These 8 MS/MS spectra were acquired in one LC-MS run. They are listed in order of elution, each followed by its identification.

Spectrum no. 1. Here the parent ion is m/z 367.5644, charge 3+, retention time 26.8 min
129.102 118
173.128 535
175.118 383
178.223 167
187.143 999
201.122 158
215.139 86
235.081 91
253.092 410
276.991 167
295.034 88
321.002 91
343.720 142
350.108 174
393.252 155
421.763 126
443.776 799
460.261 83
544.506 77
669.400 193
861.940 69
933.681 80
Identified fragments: int TV-CO 173.128, y1 175.118, a2 187.143, int TV 201.122, b2 215.139, y5++ 343.720, y6++ 393.252, y7++ 443.776, y3 460.261, y5-NH3 669.400
Top candidate: TITVLIERR
How sure: firm, 99%
Precursor mass error: +0.0 ppm | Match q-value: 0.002

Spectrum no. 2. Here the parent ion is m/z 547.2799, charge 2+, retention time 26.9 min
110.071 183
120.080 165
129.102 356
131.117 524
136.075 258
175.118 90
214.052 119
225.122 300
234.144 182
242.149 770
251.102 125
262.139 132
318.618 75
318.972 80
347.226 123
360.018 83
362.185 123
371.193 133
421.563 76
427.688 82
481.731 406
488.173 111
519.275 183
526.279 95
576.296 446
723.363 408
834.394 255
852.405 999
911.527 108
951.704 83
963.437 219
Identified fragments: immonium F 120.080, y1-H2O 129.102, b2-NH3 225.122, y2 234.144, b2 242.149, y3 347.226, y7++ 362.185, b3 371.193, y9-H2O++ 481.731, y5 519.275, y6 576.296, y7 723.363, y8-H2O 834.394, y8 852.405, y9-NH3 963.437
Top candidate: LQEFGGDISK
How sure: firm, 99%
Precursor mass error: +0.1 ppm | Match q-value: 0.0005

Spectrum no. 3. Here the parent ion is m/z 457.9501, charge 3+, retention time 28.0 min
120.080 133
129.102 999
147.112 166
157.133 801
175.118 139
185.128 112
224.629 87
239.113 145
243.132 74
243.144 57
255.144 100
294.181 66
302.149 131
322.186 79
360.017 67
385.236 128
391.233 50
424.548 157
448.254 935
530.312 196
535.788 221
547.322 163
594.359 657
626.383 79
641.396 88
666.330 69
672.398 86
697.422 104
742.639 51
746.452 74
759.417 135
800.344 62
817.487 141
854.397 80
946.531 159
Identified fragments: immonium F 120.080, y1-H2O 129.102, y1 147.112, a2 157.133, b2 185.128, y4++ 224.629, int IE 243.132, y2 294.181, int PGF 302.149, y4 448.254, y10++ 530.312, y5 547.322, y11++ 594.359, b6 626.383, b7 697.422, y7 746.452, y8 817.487, y9 946.531
Top candidate: AIKIEAAKVPGFK
How sure: firm, 99%
Precursor mass error: -0.1 ppm | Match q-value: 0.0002

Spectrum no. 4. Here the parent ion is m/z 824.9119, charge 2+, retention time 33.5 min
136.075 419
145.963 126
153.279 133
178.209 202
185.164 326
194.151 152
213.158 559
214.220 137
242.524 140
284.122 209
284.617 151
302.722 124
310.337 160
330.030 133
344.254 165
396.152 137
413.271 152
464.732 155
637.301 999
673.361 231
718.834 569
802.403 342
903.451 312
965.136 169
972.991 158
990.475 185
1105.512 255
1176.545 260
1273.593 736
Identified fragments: immonium Y 136.075, a2 185.164, b2 213.158, int PAD 284.122, y12++ 637.301, y6 673.361, y13++ 718.834, y7 802.403, y8 903.451, y9 990.475, y10 1105.512, y11 1176.545, y12 1273.593
Top candidate: VLYPADSTEAGQELR
How sure: firm, 99%
Precursor mass error: -0.7 ppm | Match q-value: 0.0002

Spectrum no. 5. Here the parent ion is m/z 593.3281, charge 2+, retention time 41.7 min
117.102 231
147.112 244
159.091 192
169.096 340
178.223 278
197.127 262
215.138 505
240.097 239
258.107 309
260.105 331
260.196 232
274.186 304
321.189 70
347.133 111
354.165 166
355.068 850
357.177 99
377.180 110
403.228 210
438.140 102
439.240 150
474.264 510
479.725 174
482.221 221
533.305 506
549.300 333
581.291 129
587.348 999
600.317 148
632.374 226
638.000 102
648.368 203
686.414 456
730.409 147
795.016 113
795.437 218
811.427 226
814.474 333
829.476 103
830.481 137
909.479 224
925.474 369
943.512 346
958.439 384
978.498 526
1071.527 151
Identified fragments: a2 215.138, y2 274.186, b3-H2O 354.165, int EQV 357.177, y3 403.228, y4 474.264, b4-H2O 482.221, b5-H2O 581.291, y5 587.348, y6 686.414, y7 814.474, y8 943.512
Top candidate: EIEQVLAEVR
How sure: firm, 99%
Precursor mass error: +1.3 ppm | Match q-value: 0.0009

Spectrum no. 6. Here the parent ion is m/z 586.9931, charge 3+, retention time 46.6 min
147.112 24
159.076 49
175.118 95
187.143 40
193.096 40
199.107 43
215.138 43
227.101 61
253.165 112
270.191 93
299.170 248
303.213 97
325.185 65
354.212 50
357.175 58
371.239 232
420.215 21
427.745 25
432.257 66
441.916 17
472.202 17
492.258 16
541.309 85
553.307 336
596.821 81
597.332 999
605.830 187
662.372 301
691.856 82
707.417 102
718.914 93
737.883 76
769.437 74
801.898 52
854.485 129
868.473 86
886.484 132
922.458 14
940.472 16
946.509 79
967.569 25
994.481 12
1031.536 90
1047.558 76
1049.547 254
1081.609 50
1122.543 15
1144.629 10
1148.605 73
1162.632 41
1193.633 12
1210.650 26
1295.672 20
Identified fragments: y1 175.118, int TL-CO 187.143, int PE-CO 199.107, int TL 215.138, int PE 227.101, y5++ 299.170, y3-NH3 354.212, y3 371.239, y5 597.332, b8-H2O 868.473, b8 886.484, b9-H2O 1031.536, b9 1049.547, b10-H2O 1144.629, b10 1162.632
Top candidate: KLVETLDSYIPEPVR
How sure: good, 90%
Precursor mass error: +0.6 ppm | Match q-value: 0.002

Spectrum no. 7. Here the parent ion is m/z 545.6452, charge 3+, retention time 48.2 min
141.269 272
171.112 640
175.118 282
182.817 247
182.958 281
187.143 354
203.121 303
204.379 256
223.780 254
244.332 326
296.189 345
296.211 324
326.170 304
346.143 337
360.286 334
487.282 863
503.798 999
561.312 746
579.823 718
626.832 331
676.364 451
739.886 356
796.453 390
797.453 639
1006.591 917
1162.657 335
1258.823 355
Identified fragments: b2 171.112, int DPI 326.170, int VMD 346.143, y9++ 503.798, y10++ 561.312, y11++ 626.832, y12++ 676.364, y7 796.453, y9 1006.591
Top candidate: LGIVMDPIASISYKK
How sure: good, 90%
Precursor mass error: +1.5 ppm | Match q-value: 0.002

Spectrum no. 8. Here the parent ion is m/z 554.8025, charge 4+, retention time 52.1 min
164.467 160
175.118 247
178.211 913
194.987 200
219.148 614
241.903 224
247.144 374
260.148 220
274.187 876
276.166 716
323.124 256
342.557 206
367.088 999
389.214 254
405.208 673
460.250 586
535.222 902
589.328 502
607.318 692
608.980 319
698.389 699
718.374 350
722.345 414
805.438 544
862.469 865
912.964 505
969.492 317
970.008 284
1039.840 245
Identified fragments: y1 175.118, y2 274.187, y3 389.214, y4 460.250, y5 607.318, b13++ 698.389, y6 722.345, b15++ 805.438
Top candidate: GISDIIKRPGMINVDFADVR
How sure: good, 90%
Precursor mass error: +1.2 ppm | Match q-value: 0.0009

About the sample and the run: Cleavage enzyme: trypsin. The mass spectrometer used was Orbitrap Fusion Lumos, with HCD as the fragmentation method.